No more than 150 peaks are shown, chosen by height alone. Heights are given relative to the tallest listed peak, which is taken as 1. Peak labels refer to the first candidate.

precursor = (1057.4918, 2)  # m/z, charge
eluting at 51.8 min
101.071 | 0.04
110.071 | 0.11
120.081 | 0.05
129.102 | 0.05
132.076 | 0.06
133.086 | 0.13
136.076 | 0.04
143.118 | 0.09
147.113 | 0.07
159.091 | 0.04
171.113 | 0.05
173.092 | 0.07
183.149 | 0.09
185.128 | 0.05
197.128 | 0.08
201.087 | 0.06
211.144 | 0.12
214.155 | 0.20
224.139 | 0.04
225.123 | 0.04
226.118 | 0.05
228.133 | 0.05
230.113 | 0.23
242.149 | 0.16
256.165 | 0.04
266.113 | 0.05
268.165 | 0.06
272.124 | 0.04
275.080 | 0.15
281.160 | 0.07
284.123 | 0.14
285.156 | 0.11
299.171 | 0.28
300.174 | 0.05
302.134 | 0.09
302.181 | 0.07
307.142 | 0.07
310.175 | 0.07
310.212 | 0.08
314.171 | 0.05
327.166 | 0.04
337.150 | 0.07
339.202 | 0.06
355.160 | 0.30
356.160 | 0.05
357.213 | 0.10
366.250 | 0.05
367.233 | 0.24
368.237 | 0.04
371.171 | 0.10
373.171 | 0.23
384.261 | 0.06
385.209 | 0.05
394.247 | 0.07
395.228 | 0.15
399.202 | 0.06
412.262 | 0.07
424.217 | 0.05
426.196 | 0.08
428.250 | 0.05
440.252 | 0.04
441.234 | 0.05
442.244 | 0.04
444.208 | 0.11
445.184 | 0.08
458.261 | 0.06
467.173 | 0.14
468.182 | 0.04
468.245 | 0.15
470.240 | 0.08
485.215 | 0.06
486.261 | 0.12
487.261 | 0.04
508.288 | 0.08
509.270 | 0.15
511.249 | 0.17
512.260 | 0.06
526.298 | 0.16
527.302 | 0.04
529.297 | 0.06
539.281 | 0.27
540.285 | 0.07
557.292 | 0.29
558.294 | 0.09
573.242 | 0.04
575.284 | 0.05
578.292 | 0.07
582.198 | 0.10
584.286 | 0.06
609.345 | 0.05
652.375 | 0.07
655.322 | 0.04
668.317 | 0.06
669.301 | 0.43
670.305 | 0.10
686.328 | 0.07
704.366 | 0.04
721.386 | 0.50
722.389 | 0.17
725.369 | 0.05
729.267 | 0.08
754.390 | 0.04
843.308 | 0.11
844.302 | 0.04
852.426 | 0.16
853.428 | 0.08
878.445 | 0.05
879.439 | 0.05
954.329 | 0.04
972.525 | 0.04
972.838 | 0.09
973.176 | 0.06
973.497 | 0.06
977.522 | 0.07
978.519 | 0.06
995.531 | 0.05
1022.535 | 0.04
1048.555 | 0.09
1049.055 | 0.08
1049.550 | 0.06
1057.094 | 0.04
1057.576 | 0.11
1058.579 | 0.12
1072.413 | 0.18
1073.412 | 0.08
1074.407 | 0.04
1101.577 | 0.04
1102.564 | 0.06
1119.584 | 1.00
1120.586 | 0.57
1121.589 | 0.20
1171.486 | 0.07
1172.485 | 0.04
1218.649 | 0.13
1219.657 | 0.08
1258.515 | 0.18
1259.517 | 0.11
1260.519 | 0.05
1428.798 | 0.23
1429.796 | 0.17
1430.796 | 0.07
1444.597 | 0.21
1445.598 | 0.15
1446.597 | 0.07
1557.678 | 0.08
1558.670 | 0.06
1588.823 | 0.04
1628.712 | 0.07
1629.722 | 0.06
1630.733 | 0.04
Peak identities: 101.071 immonium Q, 120.081 immonium F, 129.102 y1-H2O, 147.113 y1, 159.091 immonium W, 173.092 a2, 201.087 b2, 256.165 internal-AIA, 284.123 b3-H2O, 302.134 b3, 307.142 y2, 355.160 b4-H2O, 356.160 b4-H2O isotope, 357.213 internal-ATAI, 373.171 b4, 467.173 y3, 468.245 b5-H2O, 529.297 a6, 539.281 b6-H2O, 540.285 b6-H2O isotope, 557.292 b6, 558.294 b6 isotope, 582.198 y4, 729.267 y5, 843.308 y6, 1072.413 y8, 1073.412 y8 isotope, 1074.407 y8 2nd isotope, 1171.486 y9, 1172.485 y9 isotope, 1258.515 y10, 1259.517 y10 isotope, 1260.519 y10 2nd isotope, 1444.597 y11, 1445.598 y11 isotope, 1446.597 y11 2nd isotope, 1557.678 y12, 1558.670 y12 isotope, 1628.712 y13, 1629.722 y13 isotope, 1630.733 y13 2nd isotope
Likeliest peptide: EATAIAIWSVTQNFDC(cam)C(cam)K (confidence 99%)
PTMs: carbamidomethylation on C16 and carbamidomethylation on C17
Elemental formula: C91H140N24O30S2
Mass error: +3.9 ppm
Bond coverage: 15 of 17
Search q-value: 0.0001
Order taken from the database: E1-A2, T11-Q12
Another precursor seems to contribute: QIGINC(cam)PIVPGIMPISNYK/2 at m/z 1057.56, with 242.149 b2, 299.171 b3, 310.175 y2, 424.217 y3, 511.249 y4, 526.298 b5, 686.328 b6, 721.386 y6, 852.426 y7, 995.531 b9, 1022.535 y9, 1119.584 y10, 1218.649 y11, 1588.823 y14

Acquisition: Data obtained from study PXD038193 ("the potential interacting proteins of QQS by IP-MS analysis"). Species sampled: Arabidopsis thaliana. Experimental condition: material: anthers; time: flower stage 12-15; genotype: wild type; extract: anti-FLAG immunoprecipitation. enzyme=trypsin. The peptide ions were fragmented by HCD; the mass spectrometer was LTQ.